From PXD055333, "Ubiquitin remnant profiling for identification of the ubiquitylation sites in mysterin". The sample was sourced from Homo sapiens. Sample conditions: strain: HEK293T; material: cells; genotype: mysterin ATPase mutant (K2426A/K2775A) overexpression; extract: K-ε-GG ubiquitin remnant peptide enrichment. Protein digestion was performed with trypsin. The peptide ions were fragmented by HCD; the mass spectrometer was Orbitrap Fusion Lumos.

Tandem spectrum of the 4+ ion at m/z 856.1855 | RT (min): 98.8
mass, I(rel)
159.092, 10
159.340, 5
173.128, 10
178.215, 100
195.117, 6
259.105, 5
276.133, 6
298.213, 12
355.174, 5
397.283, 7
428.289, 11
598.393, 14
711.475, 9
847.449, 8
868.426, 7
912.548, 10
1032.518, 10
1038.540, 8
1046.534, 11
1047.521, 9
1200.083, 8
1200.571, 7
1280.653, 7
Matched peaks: 598.393 y6+, 298.213 b3+, 1046.534 b18++, 428.289 y4+, 912.548 y9+, 711.475 y7+, 397.283 b4+
Sequence: AILVVFANK[GG]QDMEQAMTSSEMANSLGLPALK
Confidence: 60%
Lower-ranked matches: another sequence or form [40%]
Measured neutral mass: 3420.713 Da